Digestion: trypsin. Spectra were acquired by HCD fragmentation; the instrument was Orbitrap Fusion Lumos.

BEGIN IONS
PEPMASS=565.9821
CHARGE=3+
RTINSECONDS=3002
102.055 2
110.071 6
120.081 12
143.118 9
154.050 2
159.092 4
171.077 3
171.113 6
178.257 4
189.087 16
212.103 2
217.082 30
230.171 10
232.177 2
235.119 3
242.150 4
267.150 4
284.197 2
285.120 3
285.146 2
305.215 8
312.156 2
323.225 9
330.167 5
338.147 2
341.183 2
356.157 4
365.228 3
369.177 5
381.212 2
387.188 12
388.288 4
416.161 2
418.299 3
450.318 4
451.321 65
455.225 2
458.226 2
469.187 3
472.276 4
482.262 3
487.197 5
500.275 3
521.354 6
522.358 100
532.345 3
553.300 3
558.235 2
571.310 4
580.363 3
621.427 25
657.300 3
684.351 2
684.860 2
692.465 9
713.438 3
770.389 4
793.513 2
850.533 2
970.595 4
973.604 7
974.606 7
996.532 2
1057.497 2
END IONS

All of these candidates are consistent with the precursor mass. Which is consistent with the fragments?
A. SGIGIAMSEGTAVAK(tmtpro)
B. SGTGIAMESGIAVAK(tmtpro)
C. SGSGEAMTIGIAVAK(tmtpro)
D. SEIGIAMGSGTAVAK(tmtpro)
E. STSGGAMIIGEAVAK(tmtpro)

SEIGIAMGSGTAVAK(tmtpro), labeled D. The number of matched b and y ions is 6 for A, 4 for B, 4 for C, 11 for D and 5 for E.

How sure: 0.99
Fragment annotation:
ion	m/z
immonium E	102.055
IG-CO internal	143.118
IG internal	171.113
a2	189.087
b2	217.082
GIA internal	242.150
IGI internal	284.197
tag ion	305.215
b3-H2O	312.156
b3	330.167
b4-H2O	369.177
b4	387.188
y1	451.321
a5	472.276
b5-H2O	482.262
b5	500.275
y2	522.358
b6-H2O	553.300
b6	571.310
y3	621.427
y4	692.465
y5	793.513
y6	850.533
b12-H2O	1057.497